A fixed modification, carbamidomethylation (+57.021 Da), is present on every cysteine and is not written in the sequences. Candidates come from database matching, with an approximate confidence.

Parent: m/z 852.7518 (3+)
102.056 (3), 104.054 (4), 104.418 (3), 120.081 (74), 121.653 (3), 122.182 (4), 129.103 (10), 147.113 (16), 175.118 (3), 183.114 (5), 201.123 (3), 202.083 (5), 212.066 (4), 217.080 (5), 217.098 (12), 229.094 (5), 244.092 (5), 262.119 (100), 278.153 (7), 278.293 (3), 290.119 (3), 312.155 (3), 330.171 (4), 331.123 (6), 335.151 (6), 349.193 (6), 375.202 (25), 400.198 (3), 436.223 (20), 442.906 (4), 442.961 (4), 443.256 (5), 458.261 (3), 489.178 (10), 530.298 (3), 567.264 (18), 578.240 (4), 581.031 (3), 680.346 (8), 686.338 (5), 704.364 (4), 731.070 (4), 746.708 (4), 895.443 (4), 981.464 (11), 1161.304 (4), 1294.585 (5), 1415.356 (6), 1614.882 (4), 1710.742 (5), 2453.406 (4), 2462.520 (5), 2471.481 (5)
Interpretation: FNIISELSNEVNNTSDVLMSAMK (highly likely, 90%)
Modified residues: none
Precursor mass error: +3.5 ppm
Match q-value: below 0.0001
Order not shown by the fragments: F1-N2, I4-E6, L7-V17
Peak identities: 102.056 imm. E | 104.054 imm. M | 120.081 imm. F | 129.103 y1-H2O | 147.113 y1 | 183.114 int. IS-H2O | 201.123 int. IS | 202.083 int. SN | 217.080 int. SE | 229.094 int. NN | 244.092 int. NE | 262.119 b2 | 278.153 y2 | 290.119 int. MSA | 331.123 int. SNE | 349.193 y3 | 375.202 b3 | 436.223 y4 | 567.264 y5 | 680.346 y6 | 704.364 b6

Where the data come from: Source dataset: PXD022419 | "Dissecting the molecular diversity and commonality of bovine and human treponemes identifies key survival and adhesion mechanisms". Recorded for this sample: material: cell pellet. The proteins underwent trypsin digestion. The mass spectrometer used for acquisition was Q Exactive.